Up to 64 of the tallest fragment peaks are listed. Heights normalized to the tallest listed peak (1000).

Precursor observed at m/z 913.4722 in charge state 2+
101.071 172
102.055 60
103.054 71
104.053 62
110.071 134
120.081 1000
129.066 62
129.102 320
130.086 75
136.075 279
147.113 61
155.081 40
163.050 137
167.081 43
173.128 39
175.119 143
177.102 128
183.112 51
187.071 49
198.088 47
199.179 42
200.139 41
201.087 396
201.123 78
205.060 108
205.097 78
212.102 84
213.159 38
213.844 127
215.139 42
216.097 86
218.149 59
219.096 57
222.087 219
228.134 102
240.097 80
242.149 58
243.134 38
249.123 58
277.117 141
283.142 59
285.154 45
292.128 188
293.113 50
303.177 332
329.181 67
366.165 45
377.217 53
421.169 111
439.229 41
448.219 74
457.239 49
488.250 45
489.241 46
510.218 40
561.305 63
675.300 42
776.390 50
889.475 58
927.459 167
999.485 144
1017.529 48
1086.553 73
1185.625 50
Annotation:
y2 219.096
y3 366.165
y5 510.218
b4 448.219
b5 561.305
b7 776.390
b8 889.475
b9 1017.529
y2-H2O 201.087
b10-H2O 1086.553
b11-H2O 1185.625
internal-GVQ 285.154
internal-SGF 292.128
internal-QLS 329.181
internal-SGFE 421.169
internal-QLSQ 457.239
Imm-Q 101.071
Imm-E 102.055
Imm-F 120.081
Imm-Y 136.075
Likeliest peptide: YGVQLSQIQSVISGFEA - confident
PTMs: none | Calculated monoisotopic mass: 1824.9258 Da | Mass error: +2.2 ppm | Backbone bonds with an ion: 8 of 16 | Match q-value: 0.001 | Source protein: Keratin, type I cytoskeletal 19 (Krt19, P19001) | Species: Mus musculus | Measured neutral mass: 1824.930 Da | Residues whose order the peaks leave open: Y1-Q4, S6-Q7, S10-I12, S13-G14, E16-A17

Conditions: The sample originates from Mus musculus. Sample details: strain: Fh1fl/fl cell line; material: cells; genotype: wild type (Fh1 floxed); time: 48 hours culture; extract: RIME immunoprecipitation, on-bead tryptic digest. The digesting enzyme was trypsin. For these measurements the instrument was Q Exactive HF and fragmentation was done by HCD.